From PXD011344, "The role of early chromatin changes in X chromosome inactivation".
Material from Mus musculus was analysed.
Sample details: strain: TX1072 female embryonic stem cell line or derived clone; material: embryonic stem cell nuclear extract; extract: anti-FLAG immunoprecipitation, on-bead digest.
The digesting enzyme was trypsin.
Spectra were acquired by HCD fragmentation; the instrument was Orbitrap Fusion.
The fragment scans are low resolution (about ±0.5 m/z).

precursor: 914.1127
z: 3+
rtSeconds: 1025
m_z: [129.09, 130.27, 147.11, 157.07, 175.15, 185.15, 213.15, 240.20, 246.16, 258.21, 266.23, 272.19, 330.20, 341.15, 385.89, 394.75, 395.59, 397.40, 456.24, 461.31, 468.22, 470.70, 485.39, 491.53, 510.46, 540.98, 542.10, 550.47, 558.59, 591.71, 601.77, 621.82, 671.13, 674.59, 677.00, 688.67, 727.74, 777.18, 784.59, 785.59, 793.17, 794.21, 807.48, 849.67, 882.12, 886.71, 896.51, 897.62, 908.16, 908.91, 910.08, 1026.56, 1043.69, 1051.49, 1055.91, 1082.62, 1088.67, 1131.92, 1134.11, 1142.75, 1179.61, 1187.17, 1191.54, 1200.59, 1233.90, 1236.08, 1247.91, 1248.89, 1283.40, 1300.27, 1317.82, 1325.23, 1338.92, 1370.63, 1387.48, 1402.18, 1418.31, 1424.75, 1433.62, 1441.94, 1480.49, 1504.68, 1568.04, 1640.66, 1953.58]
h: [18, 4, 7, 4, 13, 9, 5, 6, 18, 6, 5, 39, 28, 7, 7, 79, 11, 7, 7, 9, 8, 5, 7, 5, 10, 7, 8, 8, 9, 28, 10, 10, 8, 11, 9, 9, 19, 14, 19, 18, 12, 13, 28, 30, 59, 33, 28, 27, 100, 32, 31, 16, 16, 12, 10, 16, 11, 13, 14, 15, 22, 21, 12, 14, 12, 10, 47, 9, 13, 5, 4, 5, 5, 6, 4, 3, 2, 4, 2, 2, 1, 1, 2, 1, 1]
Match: ALRDQAEVCQQQQAAPVDEAGREAR picked at isotope +1
Confidence in the match: 90%
Modified residues: none; Elemental formula: C110H183N39O41S; Matched intensity: 33%; Bond coverage: 11 of 24; Protein match: Spectrin alpha chain, erythrocytic 1 (Spta1, P08032); Protein's organism: Mus musculus; Measured neutral mass: 2739.316 Da (M+1 peak); Residues the ladder does not order: A1-L2, Q5-E7, V8-Q12, Q13-A15, P16-D18, A20-G21, R22-E23
Peak labels:
| m/z | ion |
|---|---|
| 908.16 | p-H2O+++ |
| 394.75 | y7++ |
| 1247.91 | b23++ |
| 330.20 | y6++ |
| 784.59 | b7 |
| 246.16 | y2 |
| 1082.62 | y10-NH3 |
| 1142.75 | y21++ |
| 1283.40 | b24++ |
| 175.15 | y1 |
| 1191.54 | y22-NH3++ or y22-H2O++ |
| 677.00 | b12-H2O++ or y13-NH3++ |
| 185.15 | b2 |
| 550.47 | y10++ |
| 341.15 | b3 |
| 456.24 | b4 |
| 1370.63 | b12 |
| 266.23 | y4++ |
| 1640.66 | b15 |